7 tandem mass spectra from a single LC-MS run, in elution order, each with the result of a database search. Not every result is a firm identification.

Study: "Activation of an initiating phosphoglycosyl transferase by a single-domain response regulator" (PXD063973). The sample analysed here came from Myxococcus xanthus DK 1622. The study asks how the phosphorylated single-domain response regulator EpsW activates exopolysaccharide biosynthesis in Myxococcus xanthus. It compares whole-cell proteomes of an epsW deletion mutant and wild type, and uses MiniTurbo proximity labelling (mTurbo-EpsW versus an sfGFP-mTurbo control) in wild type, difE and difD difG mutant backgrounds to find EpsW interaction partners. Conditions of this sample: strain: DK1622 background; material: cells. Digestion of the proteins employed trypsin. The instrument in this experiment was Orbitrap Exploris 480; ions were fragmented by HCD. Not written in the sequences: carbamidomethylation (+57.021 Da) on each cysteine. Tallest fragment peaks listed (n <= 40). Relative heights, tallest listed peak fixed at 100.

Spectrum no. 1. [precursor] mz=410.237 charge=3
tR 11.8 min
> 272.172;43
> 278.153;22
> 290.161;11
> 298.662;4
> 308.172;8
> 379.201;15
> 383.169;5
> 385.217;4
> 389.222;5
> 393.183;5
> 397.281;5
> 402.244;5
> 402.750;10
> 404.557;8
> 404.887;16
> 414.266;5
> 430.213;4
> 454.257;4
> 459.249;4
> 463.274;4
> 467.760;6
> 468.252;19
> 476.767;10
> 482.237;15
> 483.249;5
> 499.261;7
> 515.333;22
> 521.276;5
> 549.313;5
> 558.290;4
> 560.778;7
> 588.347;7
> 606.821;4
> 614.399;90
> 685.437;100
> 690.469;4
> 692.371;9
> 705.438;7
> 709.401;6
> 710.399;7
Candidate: not identified

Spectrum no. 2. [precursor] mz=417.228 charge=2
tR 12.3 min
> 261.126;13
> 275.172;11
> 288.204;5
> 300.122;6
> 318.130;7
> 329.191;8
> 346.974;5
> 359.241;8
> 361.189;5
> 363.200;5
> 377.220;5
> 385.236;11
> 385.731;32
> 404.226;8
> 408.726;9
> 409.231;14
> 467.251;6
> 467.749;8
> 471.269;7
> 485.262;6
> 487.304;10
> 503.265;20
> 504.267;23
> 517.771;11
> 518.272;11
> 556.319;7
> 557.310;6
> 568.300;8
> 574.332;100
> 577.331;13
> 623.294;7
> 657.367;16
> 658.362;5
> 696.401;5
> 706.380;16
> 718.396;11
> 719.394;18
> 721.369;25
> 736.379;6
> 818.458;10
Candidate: M[+15.9949]AIQVGAK (15%) or PYDVAIR (10%)
Marked peaks for the leading candidate: 275.172 is y(3) | 485.262 is y(5)-NH3 | 408.726 is precursor-NH3²⁺

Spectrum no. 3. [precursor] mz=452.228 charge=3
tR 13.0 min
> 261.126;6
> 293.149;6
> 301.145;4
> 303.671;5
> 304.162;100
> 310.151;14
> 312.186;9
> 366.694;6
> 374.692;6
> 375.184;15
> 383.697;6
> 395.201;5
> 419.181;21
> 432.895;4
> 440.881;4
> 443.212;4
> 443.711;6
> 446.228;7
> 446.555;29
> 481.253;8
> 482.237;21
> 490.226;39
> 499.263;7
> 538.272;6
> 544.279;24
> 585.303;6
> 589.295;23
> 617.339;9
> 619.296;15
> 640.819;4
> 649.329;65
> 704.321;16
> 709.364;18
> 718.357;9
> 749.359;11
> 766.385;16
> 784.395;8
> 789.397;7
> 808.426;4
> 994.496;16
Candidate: unidentified

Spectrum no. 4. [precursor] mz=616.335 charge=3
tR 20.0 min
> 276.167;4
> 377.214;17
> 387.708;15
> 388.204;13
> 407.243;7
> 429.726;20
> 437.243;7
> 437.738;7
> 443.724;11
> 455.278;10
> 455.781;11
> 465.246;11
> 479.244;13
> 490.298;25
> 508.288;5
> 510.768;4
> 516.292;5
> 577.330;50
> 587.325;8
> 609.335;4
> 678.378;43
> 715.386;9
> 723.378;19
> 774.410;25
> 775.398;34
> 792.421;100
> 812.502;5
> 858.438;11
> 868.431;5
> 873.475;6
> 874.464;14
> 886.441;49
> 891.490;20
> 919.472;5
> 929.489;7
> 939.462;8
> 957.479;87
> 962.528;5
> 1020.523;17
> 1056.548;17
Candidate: unassigned
Part of the spectrum fits: LVTGFQAVNQR/2 at m/z 616.84, with 516.292 is y(4) | 587.325 is y(5) | 715.386 is y(6) | 919.472 is y(8) | 1020.523 is y(9)

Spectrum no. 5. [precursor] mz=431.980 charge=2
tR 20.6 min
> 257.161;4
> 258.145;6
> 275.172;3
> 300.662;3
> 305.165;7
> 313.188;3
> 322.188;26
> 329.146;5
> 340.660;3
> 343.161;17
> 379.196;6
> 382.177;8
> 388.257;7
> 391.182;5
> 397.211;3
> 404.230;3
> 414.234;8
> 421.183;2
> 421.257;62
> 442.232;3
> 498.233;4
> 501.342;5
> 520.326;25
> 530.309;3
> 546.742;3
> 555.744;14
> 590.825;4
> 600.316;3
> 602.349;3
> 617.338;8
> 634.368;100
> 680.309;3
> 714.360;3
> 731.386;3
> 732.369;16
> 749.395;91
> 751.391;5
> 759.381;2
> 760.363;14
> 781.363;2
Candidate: no confident match
Part of the spectrum fits: LDNVVFR/2 at m/z 431.74, with 322.188 is y(2) | 343.161 is b(3) | 421.257 is y(3) | 442.232 is b(4) | 520.326 is y(4) | 634.368 is y(5) | 749.395 is y(6)

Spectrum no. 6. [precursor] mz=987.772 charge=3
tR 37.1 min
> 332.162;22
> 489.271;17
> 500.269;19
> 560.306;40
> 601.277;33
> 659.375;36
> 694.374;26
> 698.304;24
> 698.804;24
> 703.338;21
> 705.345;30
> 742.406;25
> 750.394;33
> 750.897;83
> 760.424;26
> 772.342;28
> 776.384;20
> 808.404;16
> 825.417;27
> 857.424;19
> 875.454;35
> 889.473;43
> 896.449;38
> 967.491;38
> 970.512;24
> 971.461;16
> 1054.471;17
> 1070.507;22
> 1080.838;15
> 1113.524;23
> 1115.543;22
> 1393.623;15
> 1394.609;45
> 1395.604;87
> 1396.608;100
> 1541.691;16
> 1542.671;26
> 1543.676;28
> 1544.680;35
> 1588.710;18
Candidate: unidentified

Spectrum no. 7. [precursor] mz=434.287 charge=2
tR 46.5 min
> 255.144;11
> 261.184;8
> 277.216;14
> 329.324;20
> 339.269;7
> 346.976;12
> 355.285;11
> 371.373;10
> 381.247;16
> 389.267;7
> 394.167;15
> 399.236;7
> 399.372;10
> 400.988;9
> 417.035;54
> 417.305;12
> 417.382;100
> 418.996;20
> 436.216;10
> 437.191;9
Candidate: unassigned